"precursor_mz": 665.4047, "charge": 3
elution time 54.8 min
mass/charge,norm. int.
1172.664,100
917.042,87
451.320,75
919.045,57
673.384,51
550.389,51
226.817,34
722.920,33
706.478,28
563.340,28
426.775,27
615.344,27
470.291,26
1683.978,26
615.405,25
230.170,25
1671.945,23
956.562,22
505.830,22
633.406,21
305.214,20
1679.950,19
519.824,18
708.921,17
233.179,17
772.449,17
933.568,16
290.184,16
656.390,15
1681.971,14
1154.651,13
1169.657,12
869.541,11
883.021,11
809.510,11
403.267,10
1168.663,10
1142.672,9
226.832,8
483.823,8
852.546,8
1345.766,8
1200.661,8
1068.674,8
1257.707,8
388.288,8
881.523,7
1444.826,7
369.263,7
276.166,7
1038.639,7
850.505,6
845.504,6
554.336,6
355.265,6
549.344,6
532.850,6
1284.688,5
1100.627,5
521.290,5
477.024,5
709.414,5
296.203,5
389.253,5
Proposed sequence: [TMTpro]-K[TMTpro]DSVSYGVVK[TMTpro] [0.99]
Modifications: a TMTpro tag on the N-terminus, a TMTpro tag on K1 and a TMTpro tag on K10; Error: -5.4 ppm; Explained intensity: 39%; Cleavages seen: 9 of 9
Labelled peaks: 451.320 = y1, 550.389 = y2, 706.478 = y4, 869.541 = y5, 956.562 = y6, 1142.672 = y8, 1257.707 = y9, 369.263 = b1++, 852.546 = b2, 426.775 = b2++, 470.291 = b3++, 1038.639 = b4, 519.824 = b4++, 563.340 = b5++, 1345.766 = b7, 673.384 = b7++, 1444.826 = b8, 722.920 = b8++, 772.449 = b9++, 554.336 = b5-H2O++, 305.214 = whole tag

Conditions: The peptides result from digestion with trypsin. Recorded on Orbitrap Fusion Lumos.